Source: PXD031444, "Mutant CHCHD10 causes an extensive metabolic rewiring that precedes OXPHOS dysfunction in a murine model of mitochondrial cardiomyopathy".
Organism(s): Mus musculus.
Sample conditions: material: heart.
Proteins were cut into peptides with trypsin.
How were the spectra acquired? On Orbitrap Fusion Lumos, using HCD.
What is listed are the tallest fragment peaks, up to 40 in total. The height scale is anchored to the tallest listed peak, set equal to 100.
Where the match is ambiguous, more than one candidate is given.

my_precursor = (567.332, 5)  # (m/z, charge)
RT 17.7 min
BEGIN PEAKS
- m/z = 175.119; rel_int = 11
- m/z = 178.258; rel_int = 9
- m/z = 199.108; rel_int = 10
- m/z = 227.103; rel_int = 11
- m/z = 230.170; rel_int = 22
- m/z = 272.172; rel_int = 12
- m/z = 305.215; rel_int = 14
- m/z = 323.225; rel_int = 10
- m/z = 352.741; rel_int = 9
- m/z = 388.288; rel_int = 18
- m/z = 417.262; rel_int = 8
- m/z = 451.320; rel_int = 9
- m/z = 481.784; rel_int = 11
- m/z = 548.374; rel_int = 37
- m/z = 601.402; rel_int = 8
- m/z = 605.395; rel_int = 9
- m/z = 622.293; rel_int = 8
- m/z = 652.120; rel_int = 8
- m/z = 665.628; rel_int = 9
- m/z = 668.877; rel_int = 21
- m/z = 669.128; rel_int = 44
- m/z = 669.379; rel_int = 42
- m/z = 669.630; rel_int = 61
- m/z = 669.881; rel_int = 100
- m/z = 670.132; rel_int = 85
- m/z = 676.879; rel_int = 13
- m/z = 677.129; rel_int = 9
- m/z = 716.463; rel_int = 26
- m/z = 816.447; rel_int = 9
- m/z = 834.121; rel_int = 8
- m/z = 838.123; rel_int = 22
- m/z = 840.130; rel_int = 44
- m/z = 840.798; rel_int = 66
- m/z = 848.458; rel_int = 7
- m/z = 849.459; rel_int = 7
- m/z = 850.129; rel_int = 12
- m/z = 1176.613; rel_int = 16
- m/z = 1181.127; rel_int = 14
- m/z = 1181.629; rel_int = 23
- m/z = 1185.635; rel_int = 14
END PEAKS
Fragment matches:
* 175.119 = y1
* 272.172 = y2
* 352.741 = y3++
* 417.262 = y4++
* 481.784 = y5++
* 305.215 = cleaved tag
Assignment: [+304.2071]-K[+304.2071]EEEGQK[+304.2071]EEEK[+304.2071]PR - highly likely, 90%
Formula: C98[13C]28H210N24[15N]8O39; Backbone bonds with an ion: 5 of 12; Source protein: PC4 and SFRS1-interacting protein (Psip1, Q99JF8); Protein positions: 232-244; Protein's organism: Mus musculus; Precursor neutral mass: 2831.624 Da